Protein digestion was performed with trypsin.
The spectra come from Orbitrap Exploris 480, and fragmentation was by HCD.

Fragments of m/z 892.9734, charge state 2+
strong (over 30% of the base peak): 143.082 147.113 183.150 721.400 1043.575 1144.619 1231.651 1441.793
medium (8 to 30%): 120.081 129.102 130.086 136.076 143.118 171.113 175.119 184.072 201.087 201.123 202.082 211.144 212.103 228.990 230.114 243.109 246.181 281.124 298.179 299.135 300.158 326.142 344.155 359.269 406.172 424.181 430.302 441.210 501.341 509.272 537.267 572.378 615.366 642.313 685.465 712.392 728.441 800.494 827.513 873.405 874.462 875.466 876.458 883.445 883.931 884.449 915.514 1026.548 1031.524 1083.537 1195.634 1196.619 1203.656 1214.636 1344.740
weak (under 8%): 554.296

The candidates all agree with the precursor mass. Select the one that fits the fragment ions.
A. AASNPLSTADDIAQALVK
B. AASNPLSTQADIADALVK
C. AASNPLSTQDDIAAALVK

AASNPLSTQDDIAAALVK, labeled C. Matched b and y ions: 15 for A, 16 for B and 20 for C.

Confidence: 99%
Identified fragments: y1-18 at 129.102, y1-17 at 130.086, b2 at 143.082, y1 at 147.113, internal PL-28 at 183.150, internal SN-18 at 184.072, internal LS at 201.123, internal SN at 202.082, internal PL at 211.144, b3-18 at 212.103, b3 at 230.114, y2 at 246.181, internal SNP-18 at 281.124, internal PLS at 298.179, internal SNP at 299.135, internal DIA at 300.158, b4-18 at 326.142, b4 at 344.155, y3 at 359.269, b5-17 at 424.181, y4 at 430.302, b5 at 441.210, y5 at 501.341, b6-17 at 537.267, b6 at 554.296, y6 at 572.378, internal PLSTQD at 642.313, y7 at 685.465, y14-18^2 at 712.392, y14^2 at 721.400, y8 at 800.494, y9 at 915.514, y10-17 at 1026.548, y10 at 1043.575, y11 at 1144.619, y12-17 at 1214.636, y12 at 1231.651, y13 at 1344.740, y14 at 1441.793